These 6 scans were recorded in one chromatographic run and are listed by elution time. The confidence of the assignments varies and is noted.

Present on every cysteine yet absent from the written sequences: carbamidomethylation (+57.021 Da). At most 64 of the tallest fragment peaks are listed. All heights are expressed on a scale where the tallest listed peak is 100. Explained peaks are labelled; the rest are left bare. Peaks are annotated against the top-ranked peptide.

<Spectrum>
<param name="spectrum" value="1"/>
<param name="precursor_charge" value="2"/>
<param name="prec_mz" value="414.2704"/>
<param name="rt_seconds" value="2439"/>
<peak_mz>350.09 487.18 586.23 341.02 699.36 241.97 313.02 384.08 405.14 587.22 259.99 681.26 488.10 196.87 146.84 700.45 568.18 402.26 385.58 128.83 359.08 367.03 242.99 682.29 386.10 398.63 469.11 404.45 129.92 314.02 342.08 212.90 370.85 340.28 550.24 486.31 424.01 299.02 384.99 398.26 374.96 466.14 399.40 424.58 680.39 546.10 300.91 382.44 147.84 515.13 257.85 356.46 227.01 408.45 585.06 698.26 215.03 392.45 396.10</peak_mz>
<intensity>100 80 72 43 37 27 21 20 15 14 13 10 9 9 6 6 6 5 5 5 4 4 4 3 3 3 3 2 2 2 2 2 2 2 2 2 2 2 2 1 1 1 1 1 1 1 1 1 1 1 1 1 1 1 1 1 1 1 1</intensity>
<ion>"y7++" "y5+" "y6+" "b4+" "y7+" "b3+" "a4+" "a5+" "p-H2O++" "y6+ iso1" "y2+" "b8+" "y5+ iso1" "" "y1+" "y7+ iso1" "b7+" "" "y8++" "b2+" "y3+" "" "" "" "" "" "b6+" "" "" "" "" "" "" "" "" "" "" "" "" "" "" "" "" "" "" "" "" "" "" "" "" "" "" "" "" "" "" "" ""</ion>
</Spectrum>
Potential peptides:
1. GALVAGVIK [0.95]
Precursor mass error: -1.7 ppm

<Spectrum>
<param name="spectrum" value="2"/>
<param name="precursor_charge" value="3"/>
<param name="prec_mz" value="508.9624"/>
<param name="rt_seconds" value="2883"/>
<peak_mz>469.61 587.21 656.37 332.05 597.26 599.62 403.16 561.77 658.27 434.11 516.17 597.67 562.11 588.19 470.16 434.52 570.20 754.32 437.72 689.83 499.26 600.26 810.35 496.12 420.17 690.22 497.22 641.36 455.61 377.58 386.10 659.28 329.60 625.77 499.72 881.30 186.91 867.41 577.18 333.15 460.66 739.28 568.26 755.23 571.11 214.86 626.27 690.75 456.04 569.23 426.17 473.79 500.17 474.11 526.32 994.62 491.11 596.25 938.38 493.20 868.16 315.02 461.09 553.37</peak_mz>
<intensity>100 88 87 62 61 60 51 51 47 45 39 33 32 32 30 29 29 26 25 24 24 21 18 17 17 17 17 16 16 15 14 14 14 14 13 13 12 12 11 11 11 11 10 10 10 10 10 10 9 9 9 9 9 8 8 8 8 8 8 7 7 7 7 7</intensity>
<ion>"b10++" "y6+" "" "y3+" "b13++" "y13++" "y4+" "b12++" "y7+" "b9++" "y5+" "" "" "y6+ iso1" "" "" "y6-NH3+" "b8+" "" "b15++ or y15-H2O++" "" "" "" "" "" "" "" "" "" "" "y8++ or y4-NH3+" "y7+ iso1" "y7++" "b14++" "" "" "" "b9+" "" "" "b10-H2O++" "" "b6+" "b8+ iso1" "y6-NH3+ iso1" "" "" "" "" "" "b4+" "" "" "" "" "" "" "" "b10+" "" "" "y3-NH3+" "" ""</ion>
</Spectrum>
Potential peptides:
1. KPTVAAADLAAIAGQK [0.90]
Precursor mass error: -1.2 ppm

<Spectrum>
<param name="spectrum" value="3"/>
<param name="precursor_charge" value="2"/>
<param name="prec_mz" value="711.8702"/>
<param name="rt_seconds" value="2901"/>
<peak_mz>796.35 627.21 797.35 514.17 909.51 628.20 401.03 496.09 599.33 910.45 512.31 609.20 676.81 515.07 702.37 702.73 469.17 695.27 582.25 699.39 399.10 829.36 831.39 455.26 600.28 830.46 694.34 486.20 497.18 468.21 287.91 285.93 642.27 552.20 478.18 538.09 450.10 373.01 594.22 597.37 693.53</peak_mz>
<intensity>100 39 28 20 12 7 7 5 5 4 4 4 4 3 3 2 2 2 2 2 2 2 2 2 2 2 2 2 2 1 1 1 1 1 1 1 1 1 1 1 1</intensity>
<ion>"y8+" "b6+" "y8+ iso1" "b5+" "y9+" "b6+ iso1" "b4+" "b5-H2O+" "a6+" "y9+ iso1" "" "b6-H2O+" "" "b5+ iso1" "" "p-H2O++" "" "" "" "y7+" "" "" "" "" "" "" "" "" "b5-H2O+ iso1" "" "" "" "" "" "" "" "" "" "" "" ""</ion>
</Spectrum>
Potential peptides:
1. IDGDIIPGPNAGQR [0.98]
Precursor mass error: -0.3 ppm

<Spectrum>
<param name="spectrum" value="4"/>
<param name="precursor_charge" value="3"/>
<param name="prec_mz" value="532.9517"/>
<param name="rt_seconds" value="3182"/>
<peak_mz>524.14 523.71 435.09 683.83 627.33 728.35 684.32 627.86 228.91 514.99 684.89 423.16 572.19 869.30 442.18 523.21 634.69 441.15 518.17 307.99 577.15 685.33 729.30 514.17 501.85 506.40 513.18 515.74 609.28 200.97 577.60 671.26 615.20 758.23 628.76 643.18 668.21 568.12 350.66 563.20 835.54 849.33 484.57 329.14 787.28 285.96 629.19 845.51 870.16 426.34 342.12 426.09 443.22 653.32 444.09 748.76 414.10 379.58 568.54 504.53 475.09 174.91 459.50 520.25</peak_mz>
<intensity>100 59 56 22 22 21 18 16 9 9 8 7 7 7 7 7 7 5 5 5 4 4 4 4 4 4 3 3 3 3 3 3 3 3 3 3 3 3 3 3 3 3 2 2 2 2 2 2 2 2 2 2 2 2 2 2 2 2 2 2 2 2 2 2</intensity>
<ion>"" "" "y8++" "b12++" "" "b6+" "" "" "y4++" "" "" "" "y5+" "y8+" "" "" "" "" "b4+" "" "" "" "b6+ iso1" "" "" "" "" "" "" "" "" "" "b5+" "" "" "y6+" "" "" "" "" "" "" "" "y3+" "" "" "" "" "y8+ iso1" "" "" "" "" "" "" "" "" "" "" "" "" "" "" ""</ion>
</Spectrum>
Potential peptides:
1. KELFPIPEADQPGR [0.30]
2. KEIFPIPEADQPGR [0.30]
3. other [0.40]
The sequence fits with Ile and with Leu.

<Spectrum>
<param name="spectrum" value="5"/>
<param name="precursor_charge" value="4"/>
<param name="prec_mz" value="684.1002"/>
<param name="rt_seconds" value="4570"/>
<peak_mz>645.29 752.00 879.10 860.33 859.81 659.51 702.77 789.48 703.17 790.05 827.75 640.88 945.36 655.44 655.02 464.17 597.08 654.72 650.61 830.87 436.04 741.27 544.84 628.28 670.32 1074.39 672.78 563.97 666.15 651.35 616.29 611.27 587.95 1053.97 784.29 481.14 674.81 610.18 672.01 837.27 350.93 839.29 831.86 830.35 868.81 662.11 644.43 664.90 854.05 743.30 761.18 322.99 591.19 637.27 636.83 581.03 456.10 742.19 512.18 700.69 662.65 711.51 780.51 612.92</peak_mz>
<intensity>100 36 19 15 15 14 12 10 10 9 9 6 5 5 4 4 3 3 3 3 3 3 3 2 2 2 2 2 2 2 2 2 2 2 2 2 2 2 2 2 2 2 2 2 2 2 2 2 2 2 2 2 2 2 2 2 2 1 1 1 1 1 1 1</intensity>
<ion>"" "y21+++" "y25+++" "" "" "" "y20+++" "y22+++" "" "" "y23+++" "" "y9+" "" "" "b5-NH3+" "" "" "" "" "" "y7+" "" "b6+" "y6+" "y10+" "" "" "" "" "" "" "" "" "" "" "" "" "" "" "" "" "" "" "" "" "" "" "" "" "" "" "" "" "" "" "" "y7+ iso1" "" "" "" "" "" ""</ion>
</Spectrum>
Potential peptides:
1. VGPNLFGVVDRPIASHEGFAYSAAMK [0.99]
Precursor mass error: -1.0 ppm

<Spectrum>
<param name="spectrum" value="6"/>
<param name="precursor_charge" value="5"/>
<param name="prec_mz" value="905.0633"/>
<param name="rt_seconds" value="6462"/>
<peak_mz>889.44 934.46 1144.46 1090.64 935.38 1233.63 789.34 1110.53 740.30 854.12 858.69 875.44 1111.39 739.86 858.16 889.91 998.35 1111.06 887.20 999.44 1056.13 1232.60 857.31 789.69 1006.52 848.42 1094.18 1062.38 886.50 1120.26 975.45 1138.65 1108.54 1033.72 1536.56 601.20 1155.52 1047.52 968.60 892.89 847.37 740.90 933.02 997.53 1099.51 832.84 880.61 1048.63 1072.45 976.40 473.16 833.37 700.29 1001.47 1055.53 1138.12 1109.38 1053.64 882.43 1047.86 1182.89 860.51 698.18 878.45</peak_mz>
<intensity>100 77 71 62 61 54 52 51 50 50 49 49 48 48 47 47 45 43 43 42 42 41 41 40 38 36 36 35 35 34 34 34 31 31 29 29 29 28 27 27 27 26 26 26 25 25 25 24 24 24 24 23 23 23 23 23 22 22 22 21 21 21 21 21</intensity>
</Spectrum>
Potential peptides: no peptide assigned

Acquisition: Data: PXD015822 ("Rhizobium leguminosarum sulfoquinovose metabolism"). The sample was obtained from Rhizobium cf. leguminosarum. The study examines how Rhizobium leguminosarum metabolises sulfoquinovose by comparing whole-cell proteomes of cultures grown with and without sulfoquinovose. Five biological replicates per growth condition were analysed by label-free quantification. Sample details: material: whole cell lysate; treatment: sulfoquinovose. enzyme=trypsin. Instrument used: LTQ Orbitrap Elite. Fragmentation used: CID. Low-resolution MS/MS; allow 0.5 m/z on fragment masses.